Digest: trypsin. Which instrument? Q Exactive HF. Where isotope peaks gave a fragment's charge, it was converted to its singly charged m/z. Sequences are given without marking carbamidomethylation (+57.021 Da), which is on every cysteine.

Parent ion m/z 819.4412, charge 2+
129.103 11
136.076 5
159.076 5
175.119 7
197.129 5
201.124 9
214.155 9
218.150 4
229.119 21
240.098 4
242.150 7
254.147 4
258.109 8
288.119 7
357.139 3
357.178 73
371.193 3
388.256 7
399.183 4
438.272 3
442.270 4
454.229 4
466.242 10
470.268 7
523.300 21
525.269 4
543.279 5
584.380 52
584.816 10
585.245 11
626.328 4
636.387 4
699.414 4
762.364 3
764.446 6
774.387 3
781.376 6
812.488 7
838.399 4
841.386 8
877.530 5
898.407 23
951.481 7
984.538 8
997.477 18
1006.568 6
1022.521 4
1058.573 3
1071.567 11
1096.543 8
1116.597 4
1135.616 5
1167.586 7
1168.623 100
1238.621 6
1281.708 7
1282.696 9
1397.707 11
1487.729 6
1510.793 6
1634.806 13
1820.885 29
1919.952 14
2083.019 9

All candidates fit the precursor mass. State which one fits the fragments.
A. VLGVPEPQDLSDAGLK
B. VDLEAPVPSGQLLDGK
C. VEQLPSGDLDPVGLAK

C: VEQLPSGDLDPVGLAK. Matched b and y ions stand at 2 for A, 0 for B and 11 for C.

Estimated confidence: very high
Peak identities:
mz,ion
1168.623,y12
357.178,b3
584.380,y6
229.119,b2
1071.567,y11
129.103,y1-H2O
584.816,y12²⁺
214.155,internal QL-CO
201.124,a2
258.109,internal EQ
984.538,y10
388.256,y4
1281.708,y13
812.488,y8
242.150,internal QL
197.129,internal PV
240.098,internal EQ-H2O
218.150,y2
371.193,internal EQL
357.139,internal PSGD
438.272,internal PVGLA